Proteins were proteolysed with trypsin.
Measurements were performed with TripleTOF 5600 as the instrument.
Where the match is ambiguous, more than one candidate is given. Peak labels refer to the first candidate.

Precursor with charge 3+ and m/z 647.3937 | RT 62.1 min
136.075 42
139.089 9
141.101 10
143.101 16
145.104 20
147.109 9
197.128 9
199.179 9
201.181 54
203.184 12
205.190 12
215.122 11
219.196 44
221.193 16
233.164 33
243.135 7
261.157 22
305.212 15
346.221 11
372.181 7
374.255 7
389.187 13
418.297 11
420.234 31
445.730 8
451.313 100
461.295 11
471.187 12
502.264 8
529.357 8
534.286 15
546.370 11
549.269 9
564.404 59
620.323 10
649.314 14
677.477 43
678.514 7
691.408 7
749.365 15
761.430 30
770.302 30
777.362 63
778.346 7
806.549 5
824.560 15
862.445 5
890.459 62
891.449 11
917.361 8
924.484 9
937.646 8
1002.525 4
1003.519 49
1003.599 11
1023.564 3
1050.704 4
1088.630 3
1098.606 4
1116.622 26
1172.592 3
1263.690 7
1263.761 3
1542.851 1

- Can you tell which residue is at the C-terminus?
  K, that is, lysine.

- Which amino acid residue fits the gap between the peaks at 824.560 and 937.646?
  The residue matching the gap of 113.086 is leucine or isoleucine (L/I), residue mass 113.084.

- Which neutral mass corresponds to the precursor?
  The value is 1939.159 Da, the product of (m/z − 1.00728) and 3.

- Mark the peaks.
  - y1, 451.313
- y2, 564.404
- y3, 677.477
- y4, 824.560
- y5, 937.646
- y6, 1050.704
- b1, 420.234
- b2, 534.286
- b4, 777.362
- b5, 890.459
- b6, 1003.519
- b7, 1116.622
- b8, 1263.690
- y4-H2O, 806.549
- b7-H2O, 1098.606
- a3, 620.323
- a7, 1088.630
- internal EL, 243.135
- whole tag, 305.212

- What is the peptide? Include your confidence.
  [iTRAQ8plex]-DNNELLLFILK[iTRAQ8plex]
Probability correct: 99%
Alternative assignments: -